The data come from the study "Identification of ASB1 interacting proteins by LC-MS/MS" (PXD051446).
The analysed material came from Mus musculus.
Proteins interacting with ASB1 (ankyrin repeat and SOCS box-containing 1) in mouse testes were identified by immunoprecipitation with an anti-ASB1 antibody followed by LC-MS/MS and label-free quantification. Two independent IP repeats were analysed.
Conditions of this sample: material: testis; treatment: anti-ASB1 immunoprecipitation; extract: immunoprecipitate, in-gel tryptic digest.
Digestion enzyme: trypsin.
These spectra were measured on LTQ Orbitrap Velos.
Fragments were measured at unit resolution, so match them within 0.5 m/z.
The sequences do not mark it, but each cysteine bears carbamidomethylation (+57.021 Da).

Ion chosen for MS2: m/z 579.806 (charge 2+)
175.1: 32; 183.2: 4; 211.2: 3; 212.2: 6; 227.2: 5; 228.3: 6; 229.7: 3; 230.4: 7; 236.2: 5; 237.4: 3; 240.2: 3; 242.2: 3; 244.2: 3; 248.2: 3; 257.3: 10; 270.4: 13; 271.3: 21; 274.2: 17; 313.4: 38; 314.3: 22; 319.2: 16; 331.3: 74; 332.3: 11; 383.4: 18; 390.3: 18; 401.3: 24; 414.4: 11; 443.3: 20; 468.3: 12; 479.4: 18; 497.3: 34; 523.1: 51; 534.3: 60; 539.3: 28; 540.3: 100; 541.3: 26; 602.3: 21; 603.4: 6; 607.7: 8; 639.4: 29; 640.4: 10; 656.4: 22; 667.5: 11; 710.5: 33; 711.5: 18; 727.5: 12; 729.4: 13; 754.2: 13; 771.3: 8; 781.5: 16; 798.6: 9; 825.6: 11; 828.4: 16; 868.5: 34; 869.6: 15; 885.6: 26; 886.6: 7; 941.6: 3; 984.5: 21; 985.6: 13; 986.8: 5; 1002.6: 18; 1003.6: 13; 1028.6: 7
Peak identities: 175.1 = y1+ +R, 331.3 = y2+ +R, 656.4 = y5+ +VPE, 727.5 = y6+ +A, 798.6 = y7+ +A, 885.6 = y8+ +S, 523.1 = y9++ +C, 274.2 = b2+ +LC, 602.3 = b6+, 828.4 = b8+ +PE, 984.5 = b9+ +R, 313.4 = y2-H2O+, 539.3 = y4-H2O+, 540.3 = y4-NH3+, 639.4 = y5-NH3+, 710.5 = y6-NH3+, 781.5 = y7-NH3+, 868.5 = y8-NH3+, 1028.6 = y9-NH3+, 443.3 = y3-NH3+ or y8++, 541.3 = y4-NH3+ 13C, 603.4 = b6+ 13C, 640.4 = y5-NH3+ 13C, 711.5 = y6-NH3+ 13C, 869.6 = y8-NH3+ 13C, 886.6 = y8+ 13C, 985.6 = b9+ 13C
Peptide call: LCSAAVPERR
Confidence: 99%
PTMs: only the fixed ones
Source protein: Centrosomal protein of 72 kDa (Cep72, Q9D3R3)
Position in protein: 405-414
Measured neutral mass: 1157.597 Da